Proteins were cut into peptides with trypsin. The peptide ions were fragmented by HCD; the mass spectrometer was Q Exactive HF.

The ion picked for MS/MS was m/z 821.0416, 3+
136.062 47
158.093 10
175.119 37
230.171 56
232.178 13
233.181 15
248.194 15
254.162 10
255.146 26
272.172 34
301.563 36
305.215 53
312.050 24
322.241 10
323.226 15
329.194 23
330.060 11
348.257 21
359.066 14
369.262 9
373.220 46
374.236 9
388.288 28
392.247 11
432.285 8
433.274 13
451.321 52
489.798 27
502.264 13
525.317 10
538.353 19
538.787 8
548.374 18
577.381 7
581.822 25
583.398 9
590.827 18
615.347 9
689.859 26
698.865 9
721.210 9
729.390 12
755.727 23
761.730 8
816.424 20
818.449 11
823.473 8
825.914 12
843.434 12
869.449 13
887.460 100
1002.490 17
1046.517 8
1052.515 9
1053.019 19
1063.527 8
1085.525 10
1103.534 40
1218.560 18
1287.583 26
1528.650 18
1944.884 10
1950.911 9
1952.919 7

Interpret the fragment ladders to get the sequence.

The neutral mass of the precursor (m/z 821.0416, 3+) is 2460.103 Da.

y ladder as read from the C-terminus, with water plus a proton (19.018) as the base:
y1 175.119: +156.101 = R
y2 272.172: +97.053 = P
y3 373.220: +101.048 = T
y4 502.264: +129.044 = E
y5 615.347: +113.083 = L/I
y6 729.390: +114.043 = N
y7 816.424: +87.034 = S
y8 887.460: +71.036 = A
y9 1002.490: +115.030 = D
y10 1103.534: +101.044 = T
y11 1218.560: +115.026 = D
Difference between MH+ and the last y ion: 1242.55 = unidentified residues

From these steps alone: <1242.55>DTDASNLETPR. Each L may be isoleucine.

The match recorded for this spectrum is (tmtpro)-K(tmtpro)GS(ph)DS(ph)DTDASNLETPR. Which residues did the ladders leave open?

Gap 1242.55 -> (tmtpro)-K(tmtpro)GS(ph)DS(ph) (1242.554)
The whole peptide comes to 2460.107 Da, against 2460.103 measured.

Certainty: very likely
Other contenders: (tmtpro)-K(tmtpro)GS(ph)DSDT(ph)DASNLETPR [long shot]
Labelled peaks for the first candidate: {"y8": 887.460, "whole tag": 305.215, "y3": 373.220, "y10": 1103.534, "y1": 175.119, "y2": 272.172, "b4-H3PO4 2+": 489.798, "y2-NH3": 255.146, "y12-H3PO4": 1287.583, "y7": 816.424, "y11": 1218.560, "y9": 1002.490, "y4": 502.264, "y8-H2O": 869.449, "y6": 729.390, "y1-NH3": 158.093, "y10-H2O": 1085.525, "y2-H2O": 254.162, "b1 2+": 369.262, "y5": 615.347, "b3-H3PO4 2+": 432.285, "b4 2+": 538.787}